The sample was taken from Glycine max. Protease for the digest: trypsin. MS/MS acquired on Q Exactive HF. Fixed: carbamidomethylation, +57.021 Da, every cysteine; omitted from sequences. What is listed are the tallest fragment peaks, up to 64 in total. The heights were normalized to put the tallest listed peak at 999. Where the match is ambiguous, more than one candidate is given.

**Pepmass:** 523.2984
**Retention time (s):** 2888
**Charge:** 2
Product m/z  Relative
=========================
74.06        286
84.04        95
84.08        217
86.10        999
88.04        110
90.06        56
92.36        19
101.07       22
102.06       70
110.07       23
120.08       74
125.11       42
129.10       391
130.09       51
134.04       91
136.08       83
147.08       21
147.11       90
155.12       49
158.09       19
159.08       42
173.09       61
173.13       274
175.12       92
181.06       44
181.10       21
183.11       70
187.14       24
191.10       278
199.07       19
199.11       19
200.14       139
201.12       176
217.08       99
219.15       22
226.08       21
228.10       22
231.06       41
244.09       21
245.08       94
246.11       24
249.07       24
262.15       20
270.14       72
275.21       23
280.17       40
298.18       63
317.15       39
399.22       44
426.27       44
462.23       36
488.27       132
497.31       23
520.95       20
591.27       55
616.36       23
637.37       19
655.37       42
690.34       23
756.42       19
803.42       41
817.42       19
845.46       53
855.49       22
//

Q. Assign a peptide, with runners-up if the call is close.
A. LSSAAKPTVTA (confidence 0.99)

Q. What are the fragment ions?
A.
90.06	y1
191.10	y2
488.27	y5
616.36	y6
845.46	y9
201.12	b2
655.37	b7
756.42	b8
855.49	b9
173.09	y2-H2O
183.11	b2-H2O
270.14	b3-H2O
637.37	b7-H2O
173.13	a2
159.08	int(SA)
181.10	int(PT-H2O)
199.11	int(PT)
200.14	int(AK)
228.10	int(SSA-H2O)
246.11	int(SSA)
280.17	int(PTV-H2O)
298.18	int(PTV)
317.15	int(SSAA)
399.22	int(PTVT)
426.27	int(KPTV)
74.06	T immonium
84.08	K-NH3 immonium
86.10	L/I immonium

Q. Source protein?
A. 40S ribosomal protein S6 (LOC100786559, C6T4P7), residues 239 to 249.

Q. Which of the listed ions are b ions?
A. b2, b7, b8 and b9.

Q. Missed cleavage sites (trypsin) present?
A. Count: 0.